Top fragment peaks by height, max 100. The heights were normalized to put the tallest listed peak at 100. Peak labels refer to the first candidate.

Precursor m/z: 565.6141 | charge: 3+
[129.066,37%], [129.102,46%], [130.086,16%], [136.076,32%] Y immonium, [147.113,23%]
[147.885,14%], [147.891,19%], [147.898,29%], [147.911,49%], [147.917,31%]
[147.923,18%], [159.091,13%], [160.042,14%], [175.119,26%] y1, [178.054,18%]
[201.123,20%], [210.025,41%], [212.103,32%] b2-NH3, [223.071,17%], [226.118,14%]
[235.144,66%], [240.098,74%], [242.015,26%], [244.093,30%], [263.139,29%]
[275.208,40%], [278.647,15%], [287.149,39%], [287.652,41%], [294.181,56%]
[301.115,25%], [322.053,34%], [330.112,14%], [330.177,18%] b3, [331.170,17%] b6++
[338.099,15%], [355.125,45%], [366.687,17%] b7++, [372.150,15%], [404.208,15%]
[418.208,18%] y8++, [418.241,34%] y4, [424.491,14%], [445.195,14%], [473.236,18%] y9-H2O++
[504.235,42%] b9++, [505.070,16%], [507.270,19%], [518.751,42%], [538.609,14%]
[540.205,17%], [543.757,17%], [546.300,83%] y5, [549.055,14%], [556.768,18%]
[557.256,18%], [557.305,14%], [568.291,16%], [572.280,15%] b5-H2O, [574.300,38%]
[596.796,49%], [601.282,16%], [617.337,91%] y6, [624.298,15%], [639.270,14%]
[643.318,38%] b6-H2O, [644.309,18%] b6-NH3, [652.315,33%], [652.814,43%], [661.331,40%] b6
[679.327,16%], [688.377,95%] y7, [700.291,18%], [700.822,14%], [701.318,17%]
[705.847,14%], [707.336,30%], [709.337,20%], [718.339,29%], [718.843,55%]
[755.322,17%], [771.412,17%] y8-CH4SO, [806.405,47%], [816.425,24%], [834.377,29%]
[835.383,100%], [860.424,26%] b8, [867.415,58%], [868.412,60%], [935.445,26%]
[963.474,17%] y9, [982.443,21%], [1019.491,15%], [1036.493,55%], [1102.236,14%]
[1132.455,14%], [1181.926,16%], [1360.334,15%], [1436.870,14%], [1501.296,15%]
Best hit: [Carbamyl]-KGTPYAAQM[Oxidation]AAQTAAR
Chance of being right: 0.35
Competing matches: something else 0.65

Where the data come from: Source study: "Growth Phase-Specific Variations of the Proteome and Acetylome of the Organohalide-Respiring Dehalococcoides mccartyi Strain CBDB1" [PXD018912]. Source species: Dehalococcoides mccartyi CBDB1. Sample conditions: strain: CBDB1; material: cells; medium: carbonate-buffered synthetic medium with acetate, hydrogen and 1,2,3-trichlorobenzene. Enzyme used for proteolysis: trypsin.